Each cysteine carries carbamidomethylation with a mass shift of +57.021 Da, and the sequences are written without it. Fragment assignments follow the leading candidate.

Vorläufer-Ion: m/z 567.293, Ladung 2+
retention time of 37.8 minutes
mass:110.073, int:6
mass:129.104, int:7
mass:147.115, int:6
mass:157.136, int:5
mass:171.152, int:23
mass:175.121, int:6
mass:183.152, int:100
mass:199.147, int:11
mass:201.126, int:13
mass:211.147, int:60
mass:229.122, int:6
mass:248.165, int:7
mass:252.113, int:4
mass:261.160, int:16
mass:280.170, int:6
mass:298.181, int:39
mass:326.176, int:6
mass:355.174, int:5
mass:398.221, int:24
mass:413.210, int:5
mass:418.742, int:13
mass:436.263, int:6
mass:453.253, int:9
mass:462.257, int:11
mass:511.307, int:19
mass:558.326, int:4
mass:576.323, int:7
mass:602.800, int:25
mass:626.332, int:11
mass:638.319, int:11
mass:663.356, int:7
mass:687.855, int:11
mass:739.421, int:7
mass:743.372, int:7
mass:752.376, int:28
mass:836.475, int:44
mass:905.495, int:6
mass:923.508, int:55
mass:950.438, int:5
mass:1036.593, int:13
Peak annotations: y1 = 147.115, y2 = 248.165
Matches:
  ENTNGWAITK - 0.60
Precursor neutral mass: 1132.571 Da

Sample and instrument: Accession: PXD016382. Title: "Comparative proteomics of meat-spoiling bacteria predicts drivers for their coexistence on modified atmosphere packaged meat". Sample conditions: material: bacterial cells; medium: meat simulation medium; time: exponential growth phase. Protein digestion was performed with trypsin. Peptides were fragmented with HCD and the spectra were recorded on Q Exactive HF-X.